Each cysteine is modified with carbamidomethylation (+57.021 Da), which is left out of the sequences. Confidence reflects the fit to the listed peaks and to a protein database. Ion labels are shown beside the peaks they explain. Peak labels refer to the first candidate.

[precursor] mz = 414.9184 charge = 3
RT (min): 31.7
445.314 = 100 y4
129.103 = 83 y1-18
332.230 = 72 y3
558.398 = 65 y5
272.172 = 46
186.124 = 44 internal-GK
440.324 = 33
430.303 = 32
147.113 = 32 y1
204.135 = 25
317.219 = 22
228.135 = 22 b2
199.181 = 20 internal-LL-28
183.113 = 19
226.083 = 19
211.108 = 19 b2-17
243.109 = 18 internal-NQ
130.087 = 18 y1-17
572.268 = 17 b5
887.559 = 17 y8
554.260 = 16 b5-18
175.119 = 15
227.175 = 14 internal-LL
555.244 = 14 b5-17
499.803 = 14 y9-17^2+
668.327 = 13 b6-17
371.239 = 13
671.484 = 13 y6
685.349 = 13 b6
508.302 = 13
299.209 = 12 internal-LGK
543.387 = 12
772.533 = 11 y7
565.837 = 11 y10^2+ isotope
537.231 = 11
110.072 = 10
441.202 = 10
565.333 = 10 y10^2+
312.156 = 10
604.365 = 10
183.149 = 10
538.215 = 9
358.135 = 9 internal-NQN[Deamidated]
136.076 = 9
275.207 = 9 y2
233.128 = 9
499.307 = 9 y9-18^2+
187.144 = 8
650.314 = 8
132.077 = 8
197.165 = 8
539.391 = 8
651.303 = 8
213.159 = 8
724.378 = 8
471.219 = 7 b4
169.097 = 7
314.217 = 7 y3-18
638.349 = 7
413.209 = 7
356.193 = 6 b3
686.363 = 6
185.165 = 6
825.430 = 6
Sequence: LNQN[Deamidated]TLLLGKK
Estimated confidence: 0.98
Also possible: n/a
Modified residues: deamidation on N4
Formula: C55H99N15O17
Precursor error: -0.8 ppm
Matched intensity: 62%
Protein: Alpha/beta-tubulin-N-acetyltransferase 9 (NAT9, Q9BTE0)
Stretches of unproven order: none

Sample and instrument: The sample was obtained from Homo sapiens. Enzyme used for proteolysis: trypsin. Fragmentation by HCD.